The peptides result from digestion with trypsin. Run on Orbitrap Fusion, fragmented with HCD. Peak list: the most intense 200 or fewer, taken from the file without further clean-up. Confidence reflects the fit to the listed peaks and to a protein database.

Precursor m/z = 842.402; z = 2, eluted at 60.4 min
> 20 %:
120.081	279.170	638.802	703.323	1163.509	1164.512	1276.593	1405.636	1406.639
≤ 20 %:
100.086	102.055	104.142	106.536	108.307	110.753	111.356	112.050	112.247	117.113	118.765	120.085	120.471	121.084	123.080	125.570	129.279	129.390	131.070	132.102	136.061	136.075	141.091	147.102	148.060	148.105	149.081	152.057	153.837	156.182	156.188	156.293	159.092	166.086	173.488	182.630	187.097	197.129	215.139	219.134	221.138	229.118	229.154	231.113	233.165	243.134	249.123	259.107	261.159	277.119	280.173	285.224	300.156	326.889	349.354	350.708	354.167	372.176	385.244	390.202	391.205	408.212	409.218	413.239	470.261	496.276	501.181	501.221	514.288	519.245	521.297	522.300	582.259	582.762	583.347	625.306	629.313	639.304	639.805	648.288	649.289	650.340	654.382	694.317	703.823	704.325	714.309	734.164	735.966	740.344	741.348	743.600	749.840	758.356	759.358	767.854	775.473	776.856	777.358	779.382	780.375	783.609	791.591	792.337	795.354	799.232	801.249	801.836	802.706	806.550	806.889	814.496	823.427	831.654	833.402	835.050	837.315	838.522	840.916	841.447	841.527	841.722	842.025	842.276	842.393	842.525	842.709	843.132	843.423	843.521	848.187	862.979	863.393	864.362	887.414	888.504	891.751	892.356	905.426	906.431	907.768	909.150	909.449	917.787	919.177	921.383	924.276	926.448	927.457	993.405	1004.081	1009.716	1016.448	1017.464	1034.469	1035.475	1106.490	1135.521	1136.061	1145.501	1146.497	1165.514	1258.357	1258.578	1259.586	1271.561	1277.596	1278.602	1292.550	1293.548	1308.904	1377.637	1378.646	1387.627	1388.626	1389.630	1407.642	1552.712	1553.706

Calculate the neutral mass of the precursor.
1682.789 Da, found by subtracting 1.00728 from the m/z and multiplying the difference by 2.

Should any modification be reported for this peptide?
Nope.

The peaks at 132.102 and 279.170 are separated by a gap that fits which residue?
The residue matching the gap of 147.068 is phenylalanine (F), residue mass 147.068.

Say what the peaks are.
{"132.102": "y1", "279.170": "y2", "408.212": "y3", "521.297": "y4", "650.340": "y5", "779.382": "y6", "926.448": "y7", "1271.561": "y10", "243.134": "b2", "300.156": "b3", "413.239": "b4", "514.288": "b5", "629.313": "b6", "758.356": "b7", "905.426": "b8", "1034.469": "b9", "1163.509": "b10", "1276.593": "b11", "1405.636": "b12", "1552.712": "b13", "261.159": "y2-H2O", "390.202": "y3-H2O", "496.276": "b5-H2O", "740.344": "b7-H2O", "887.414": "b8-H2O", "1016.448": "b9-H2O", "1145.501": "b10-H2O", "1258.578": "b11-H2O", "1387.627": "b12-H2O", "215.139": "a2", "385.244": "a4", "1135.521": "a10", "1377.637": "a12", "833.402": "p-H2O^2+", "249.123": "internal-EF-CO", "259.107": "internal-EF-H2O", "277.119": "internal-EF", "354.167": "internal-EEL-H2O", "372.176": "internal-EEL", "501.221": "internal-EELE", "519.245": "internal-FEEL", "102.055": "imm(E)", "120.081": "imm(F)", "121.084": "imm(F) isotope", "280.173": "y2 isotope", "391.205": "y3-H2O isotope", "409.218": "y3 isotope", "522.300": "y4 isotope", "741.348": "b7-H2O isotope", "759.358": "b7 isotope", "906.431": "b8 isotope", "927.457": "y7 isotope", "1035.475": "b9 isotope", "1146.497": "b10-H2O isotope", "1164.512": "b10 isotope", "1165.514": "b10 2nd isotope", "1259.586": "b11-H2O isotope", "1277.596": "b11 isotope", "1278.602": "b11 2nd isotope", "1378.646": "a12 isotope", "1388.626": "b12-H2O isotope", "1389.630": "b12-H2O 2nd isotope", "1406.639": "b12 isotope", "1407.642": "b12 2nd isotope", "1553.706": "b13 isotope"}

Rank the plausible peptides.
LEGLTDEFEELEFL - 0.99